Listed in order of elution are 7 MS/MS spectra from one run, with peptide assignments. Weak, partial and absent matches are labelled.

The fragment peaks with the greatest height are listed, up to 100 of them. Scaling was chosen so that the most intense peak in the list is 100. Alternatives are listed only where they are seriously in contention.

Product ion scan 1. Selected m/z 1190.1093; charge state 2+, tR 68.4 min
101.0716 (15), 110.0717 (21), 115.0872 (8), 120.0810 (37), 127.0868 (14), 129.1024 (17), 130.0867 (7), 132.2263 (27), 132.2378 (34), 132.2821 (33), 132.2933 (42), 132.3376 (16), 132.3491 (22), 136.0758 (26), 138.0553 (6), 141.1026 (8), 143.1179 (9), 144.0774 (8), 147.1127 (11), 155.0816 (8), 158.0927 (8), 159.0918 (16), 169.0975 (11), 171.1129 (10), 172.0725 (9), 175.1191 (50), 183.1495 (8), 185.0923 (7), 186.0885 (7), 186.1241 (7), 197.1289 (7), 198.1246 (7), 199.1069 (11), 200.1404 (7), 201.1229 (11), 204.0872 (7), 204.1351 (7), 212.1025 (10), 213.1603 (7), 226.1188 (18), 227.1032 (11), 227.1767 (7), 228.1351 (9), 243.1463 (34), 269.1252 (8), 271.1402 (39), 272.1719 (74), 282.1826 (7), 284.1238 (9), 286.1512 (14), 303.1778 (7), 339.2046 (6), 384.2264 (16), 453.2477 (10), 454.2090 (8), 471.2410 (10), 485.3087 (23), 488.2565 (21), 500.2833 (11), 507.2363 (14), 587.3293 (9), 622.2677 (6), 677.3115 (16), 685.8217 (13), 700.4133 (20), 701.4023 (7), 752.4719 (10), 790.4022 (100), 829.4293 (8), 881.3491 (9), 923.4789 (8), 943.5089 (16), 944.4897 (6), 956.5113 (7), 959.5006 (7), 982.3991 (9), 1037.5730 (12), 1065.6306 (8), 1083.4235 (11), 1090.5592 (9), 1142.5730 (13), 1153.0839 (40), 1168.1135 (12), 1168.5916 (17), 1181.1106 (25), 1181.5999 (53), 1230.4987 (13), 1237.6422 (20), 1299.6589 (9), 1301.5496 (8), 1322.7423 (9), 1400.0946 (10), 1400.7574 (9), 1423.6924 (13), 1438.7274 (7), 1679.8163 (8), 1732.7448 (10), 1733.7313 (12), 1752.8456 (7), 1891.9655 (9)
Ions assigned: y1 at 175.1191, y2 at 303.1778, y4 at 488.2565, y5 at 587.3293, y6 at 700.4133, y8 at 943.5089, y9 at 1090.5592, y10 at 1237.6422, y12 at 1423.6924, y13²⁺ at 790.4022, b1 at 172.0725, b2 at 271.1402, b3 at 384.2264, b8 at 956.5113, b10 at 1142.5730, b14 at 1679.8163, b16 at 1891.9655, y1-NH3 at 158.0927, y2-NH3 at 286.1512, b4-H2O at 453.2477, a1 at 144.0774, a2 at 243.1463, p-H2O²⁺ at 1181.1106, p-NH3²⁺ at 1181.5999, immonium Q at 101.0716, immonium F at 120.0810
Hits:
1. [Carbamidomethyl]-NVLSLTDRGEFFNELVGQQR (probable, 90%)
Theoretical neutral mass: 2378.1979 Da
Intensity explained: 37%
Cleavages seen: 13 of 19
Organism: Mus musculus

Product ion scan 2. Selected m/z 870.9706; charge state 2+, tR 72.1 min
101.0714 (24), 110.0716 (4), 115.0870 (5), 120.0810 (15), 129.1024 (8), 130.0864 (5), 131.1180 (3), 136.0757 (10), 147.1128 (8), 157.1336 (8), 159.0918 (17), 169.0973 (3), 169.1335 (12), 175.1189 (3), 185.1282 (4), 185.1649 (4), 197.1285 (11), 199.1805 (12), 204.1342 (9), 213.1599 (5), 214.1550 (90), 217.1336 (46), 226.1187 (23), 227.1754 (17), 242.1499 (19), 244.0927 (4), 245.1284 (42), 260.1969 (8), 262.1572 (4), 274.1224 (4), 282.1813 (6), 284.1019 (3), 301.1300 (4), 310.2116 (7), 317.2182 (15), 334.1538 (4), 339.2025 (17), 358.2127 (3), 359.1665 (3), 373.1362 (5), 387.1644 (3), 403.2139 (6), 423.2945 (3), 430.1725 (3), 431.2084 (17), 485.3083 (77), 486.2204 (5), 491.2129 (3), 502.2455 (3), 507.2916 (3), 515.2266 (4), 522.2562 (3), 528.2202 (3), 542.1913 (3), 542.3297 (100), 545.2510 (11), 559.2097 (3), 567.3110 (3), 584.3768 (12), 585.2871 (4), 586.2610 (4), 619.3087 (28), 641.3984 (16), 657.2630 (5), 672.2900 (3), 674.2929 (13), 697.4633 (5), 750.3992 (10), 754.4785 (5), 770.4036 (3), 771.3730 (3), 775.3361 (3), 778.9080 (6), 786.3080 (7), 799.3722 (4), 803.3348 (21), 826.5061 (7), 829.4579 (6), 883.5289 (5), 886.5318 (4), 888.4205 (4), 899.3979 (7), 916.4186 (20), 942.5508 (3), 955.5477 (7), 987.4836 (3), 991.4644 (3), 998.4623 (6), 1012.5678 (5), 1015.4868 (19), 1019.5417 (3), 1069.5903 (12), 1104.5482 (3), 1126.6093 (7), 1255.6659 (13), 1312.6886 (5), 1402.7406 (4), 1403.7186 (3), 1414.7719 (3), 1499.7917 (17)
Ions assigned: no assignments
Hits: unassigned

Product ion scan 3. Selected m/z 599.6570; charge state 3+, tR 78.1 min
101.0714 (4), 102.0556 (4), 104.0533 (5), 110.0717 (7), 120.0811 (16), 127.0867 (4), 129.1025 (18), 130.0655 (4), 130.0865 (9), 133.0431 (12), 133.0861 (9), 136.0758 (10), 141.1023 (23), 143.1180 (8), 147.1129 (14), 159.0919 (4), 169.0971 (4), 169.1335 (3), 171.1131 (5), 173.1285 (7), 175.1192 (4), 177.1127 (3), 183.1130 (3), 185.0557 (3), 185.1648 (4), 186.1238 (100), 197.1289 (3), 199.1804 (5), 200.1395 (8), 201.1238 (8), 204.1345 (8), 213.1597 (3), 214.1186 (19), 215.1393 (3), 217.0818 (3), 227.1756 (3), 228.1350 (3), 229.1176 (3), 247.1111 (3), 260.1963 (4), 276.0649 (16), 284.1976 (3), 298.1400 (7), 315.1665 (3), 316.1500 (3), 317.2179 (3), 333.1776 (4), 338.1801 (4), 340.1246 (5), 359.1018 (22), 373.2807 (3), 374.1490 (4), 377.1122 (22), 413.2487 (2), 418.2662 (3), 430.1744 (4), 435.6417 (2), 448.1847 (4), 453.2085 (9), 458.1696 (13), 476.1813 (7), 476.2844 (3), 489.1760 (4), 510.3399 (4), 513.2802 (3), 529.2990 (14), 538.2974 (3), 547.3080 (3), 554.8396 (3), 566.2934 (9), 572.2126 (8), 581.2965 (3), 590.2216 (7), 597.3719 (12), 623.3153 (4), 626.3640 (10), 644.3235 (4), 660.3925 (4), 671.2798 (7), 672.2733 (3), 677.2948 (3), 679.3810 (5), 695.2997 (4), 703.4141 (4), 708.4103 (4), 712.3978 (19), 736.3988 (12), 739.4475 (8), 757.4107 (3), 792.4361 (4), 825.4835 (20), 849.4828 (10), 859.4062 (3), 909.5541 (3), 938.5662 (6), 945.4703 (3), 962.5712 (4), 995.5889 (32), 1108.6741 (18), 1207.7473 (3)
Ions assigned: y1 at 147.1129, y2 at 260.1963, y3 at 373.2807, y4 at 510.3399, y5 at 597.3719, y6 at 712.3978, y7 at 825.4835, y7²⁺ at 413.2487, y8 at 938.5662, y9 at 995.5889, y10 at 1108.6741, y10²⁺ at 554.8396, y11 at 1207.7473, b2 at 214.1186, b3 at 374.1490, b4 at 489.1760, b5 at 590.2216, y1-H2O at 129.1025, y1-NH3 at 130.0865, b5-H2O at 572.2126, b6-H2O at 671.2798, a2 at 186.1238, LG-CO internal at 143.1180, LG internal at 171.1131, TV-CO internal at 173.1285, TV-H2O internal at 183.1130, VL-CO internal at 185.1648, LL-CO internal at 199.1804, TV internal at 201.1238, VL internal at 213.1597, DT internal at 217.0818, LL internal at 227.1756, LD internal at 229.1176, C[Carbamidomethyl]D internal at 276.0649, LGL internal at 284.1976, DTV-H2O internal at 298.1400, DTV internal at 316.1500, SHL internal at 338.1801, DSH internal at 340.1246, C[Carbamidomethyl]DT-H2O internal at 359.1018, C[Carbamidomethyl]DT internal at 377.1122, LDSH internal at 453.2085, VC[Carbamidomethyl]DT internal at 476.1813, immonium H at 110.0717, immonium C(cam) at 133.0431
Hits:
1. [Carbamidomethyl]-GVC[Carbamidomethyl]DTVLGLLDSHLIK (favoured, 70%)

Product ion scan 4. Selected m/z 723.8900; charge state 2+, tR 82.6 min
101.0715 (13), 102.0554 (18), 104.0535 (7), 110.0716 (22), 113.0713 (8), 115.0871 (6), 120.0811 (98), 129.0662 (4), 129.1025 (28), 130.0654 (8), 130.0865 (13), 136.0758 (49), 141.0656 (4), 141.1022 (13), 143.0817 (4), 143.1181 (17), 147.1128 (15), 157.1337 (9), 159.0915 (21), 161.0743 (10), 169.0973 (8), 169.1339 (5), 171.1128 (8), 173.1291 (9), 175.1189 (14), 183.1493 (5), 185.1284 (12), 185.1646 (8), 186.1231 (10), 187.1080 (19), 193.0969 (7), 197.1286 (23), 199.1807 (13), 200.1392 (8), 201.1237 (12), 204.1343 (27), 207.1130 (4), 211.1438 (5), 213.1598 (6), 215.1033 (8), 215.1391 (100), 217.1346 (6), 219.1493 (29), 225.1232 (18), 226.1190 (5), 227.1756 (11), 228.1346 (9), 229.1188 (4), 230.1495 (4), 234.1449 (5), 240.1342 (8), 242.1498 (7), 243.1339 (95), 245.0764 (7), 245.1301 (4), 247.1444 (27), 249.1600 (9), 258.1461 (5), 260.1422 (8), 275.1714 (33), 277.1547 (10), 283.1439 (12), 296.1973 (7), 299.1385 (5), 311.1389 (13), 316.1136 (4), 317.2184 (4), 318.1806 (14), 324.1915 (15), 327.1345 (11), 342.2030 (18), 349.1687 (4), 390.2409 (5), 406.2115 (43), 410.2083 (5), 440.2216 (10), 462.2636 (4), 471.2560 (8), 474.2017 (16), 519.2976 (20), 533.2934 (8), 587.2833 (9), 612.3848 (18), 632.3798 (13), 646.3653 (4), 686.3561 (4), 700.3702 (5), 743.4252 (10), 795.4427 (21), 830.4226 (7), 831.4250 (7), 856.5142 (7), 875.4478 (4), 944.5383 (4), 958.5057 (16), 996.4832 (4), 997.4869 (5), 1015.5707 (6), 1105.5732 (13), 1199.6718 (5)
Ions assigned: y1 at 204.1343, y2 at 275.1714, y3 at 406.2115, y4 at 519.2976, y5 at 632.3798, y6 at 795.4427, y7 at 958.5057, y8 at 1105.5732, b2 at 243.1339, b3 at 342.2030, y1-H2O at 186.1231, y1-NH3 at 187.1080, y2-NH3 at 258.1461, b2-H2O at 225.1232, b3-H2O at 324.1915, b4-H2O at 471.2560, a1 at 102.0554, a2 at 215.1391, LV-CO internal at 185.1646, LI-CO internal at 199.1807, LV internal at 213.1598, VF-CO internal at 219.1493, LI internal at 227.1756, IM internal at 245.1301, VF internal at 247.1444, YL-CO internal at 249.1600, YL internal at 277.1547, FY-CO internal at 283.1439, YY-CO internal at 299.1385, FY internal at 311.1389, YY internal at 327.1345, YLI internal at 390.2409, VFY internal at 410.2083, FYY internal at 474.2017, FYYL internal at 587.2833, immonium M at 104.0535, immonium F at 120.0811, immonium Y at 136.0758
Hits:
1. ELVFYYLIMAK[Carbamidomethyl] (uncertain, 55%)
2. ELVFYYLIM[Carbamidomethyl]AK (outside chance, 15%)
Same sequence; the site is what is uncertain.

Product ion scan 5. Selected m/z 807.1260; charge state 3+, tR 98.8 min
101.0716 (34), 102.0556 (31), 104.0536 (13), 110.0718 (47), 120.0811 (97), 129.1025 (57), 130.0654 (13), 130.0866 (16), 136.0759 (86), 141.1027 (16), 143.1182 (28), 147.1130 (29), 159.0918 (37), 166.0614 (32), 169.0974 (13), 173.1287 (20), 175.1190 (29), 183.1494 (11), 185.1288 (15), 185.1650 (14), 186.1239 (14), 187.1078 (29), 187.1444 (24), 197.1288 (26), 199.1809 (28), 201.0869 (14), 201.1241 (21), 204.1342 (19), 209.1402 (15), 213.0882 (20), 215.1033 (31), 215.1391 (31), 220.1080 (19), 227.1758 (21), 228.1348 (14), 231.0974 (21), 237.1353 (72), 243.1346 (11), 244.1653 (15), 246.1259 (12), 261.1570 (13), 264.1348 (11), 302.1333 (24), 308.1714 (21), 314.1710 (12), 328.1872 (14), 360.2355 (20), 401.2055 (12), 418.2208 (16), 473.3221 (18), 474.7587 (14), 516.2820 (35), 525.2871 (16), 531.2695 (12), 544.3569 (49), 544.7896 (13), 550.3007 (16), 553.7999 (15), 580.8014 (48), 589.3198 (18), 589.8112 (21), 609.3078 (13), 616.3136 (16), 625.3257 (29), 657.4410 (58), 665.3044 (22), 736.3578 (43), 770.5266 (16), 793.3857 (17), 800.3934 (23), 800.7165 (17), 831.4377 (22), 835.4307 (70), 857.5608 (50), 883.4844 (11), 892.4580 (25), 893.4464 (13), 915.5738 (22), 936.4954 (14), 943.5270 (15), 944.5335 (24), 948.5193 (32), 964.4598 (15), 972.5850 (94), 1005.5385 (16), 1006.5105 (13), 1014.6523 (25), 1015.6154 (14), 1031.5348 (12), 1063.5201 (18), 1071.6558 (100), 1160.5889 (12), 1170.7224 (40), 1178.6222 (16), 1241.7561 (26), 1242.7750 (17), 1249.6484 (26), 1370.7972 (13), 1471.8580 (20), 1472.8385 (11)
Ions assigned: no assignments
Hits: no reliable match

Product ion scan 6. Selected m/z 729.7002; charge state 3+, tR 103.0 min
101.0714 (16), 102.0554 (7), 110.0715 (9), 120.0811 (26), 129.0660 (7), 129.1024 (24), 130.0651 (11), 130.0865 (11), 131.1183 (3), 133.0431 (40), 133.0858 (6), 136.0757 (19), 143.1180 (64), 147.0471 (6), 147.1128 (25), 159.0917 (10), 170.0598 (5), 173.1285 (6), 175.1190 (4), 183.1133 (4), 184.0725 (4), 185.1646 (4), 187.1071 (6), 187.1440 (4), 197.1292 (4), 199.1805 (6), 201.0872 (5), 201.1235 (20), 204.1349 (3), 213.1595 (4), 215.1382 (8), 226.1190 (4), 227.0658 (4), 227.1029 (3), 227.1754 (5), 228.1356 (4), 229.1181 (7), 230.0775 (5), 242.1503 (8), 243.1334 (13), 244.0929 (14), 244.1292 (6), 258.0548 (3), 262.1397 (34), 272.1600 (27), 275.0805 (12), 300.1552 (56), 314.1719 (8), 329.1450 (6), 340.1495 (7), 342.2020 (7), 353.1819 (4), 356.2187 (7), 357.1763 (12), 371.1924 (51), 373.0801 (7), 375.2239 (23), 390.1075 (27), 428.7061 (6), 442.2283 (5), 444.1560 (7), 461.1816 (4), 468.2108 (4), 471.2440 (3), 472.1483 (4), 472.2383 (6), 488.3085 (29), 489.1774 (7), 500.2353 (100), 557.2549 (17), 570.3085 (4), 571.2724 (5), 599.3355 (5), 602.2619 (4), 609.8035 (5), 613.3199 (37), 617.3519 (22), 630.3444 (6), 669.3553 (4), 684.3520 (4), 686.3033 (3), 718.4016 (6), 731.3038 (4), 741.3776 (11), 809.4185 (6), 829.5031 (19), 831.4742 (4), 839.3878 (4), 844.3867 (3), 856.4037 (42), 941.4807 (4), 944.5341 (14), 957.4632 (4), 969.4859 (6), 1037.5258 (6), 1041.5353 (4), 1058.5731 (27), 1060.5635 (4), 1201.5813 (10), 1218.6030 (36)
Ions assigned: y1 at 147.1128, y2 at 262.1397, y3 at 375.2239, y4 at 488.3085, y5 at 617.3519, y7 at 829.5031, y8 at 944.5341, y9 at 1058.5731, y10 at 1218.6030, y10²⁺ at 609.8035, b2 at 300.1552, b3 at 371.1924, b4 at 500.2353, b5 at 613.3199, b6 at 741.3776, b7 at 856.4037, b8 at 969.4859, y1-H2O at 129.1024, y1-NH3 at 130.0865, y2-H2O at 244.1292, y5-H2O at 599.3355, y10-NH3 at 1201.5813, b3-H2O at 353.1819, a1 at 143.1180, a2 at 272.1600, a4 at 472.2383, VL-CO internal at 185.1646, LL-CO internal at 199.1805, EA internal at 201.0872, DI-CO internal at 201.1235, VL internal at 213.1595, EL-CO internal at 215.1382, LL internal at 227.1754, DI internal at 229.1181, ND internal at 230.0775, LQ internal at 242.1503, EL internal at 243.1334, QD internal at 244.0929, C[Carbamidomethyl]N internal at 275.0805, AEL internal at 314.1719, NDV internal at 329.1450, VLE internal at 342.2020, LEL internal at 356.2187, LQD internal at 357.1763, C[Carbamidomethyl]ND internal at 390.1075, AELQ internal at 442.2283, ELLD internal at 471.2440, C[Carbamidomethyl]NDV internal at 489.1774, immonium Q at 101.0714, immonium E at 102.0554, immonium C(cam) at 133.0431
Hits:
1. [Carbamidomethyl]-IEAELQDIC[Carbamidomethyl]NDVLELLDK (favoured, 70%)

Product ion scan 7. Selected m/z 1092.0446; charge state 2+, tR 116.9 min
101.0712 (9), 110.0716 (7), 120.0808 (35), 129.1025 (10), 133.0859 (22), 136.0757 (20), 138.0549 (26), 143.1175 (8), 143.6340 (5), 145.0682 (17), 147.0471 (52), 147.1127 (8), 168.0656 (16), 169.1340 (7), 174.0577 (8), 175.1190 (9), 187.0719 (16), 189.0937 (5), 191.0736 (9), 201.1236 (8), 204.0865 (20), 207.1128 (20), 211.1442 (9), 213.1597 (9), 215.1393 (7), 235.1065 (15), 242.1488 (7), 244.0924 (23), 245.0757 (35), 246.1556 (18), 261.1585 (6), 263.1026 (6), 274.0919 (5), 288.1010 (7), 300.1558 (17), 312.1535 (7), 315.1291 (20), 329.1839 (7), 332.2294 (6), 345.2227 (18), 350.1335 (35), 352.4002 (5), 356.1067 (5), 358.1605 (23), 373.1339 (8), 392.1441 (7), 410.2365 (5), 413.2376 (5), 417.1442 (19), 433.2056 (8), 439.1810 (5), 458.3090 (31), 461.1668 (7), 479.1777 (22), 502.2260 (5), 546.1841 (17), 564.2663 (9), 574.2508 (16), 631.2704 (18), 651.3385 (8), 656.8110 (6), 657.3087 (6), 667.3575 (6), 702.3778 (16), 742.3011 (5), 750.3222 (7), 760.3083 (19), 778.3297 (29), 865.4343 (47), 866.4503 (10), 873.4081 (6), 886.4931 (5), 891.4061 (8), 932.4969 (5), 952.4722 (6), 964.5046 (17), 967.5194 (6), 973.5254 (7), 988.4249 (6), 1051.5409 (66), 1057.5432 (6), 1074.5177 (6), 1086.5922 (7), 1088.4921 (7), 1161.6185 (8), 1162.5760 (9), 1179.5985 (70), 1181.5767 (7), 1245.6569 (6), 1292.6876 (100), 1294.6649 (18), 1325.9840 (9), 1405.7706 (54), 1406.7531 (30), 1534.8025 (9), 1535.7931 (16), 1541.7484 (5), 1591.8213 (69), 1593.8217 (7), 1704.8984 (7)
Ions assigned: no assignments
Hits: none found

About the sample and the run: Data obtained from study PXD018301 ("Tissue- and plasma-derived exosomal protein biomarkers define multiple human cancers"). The study's record names Homo sapiens and Mus musculus. Conditions of this sample: strain: 4T1 (breast cancer cell line); material: exosomes from cell culture supernatant; extract: sequential ultracentrifugation, tryptic digest. Cleavage enzyme: trypsin. Fragmented by HCD.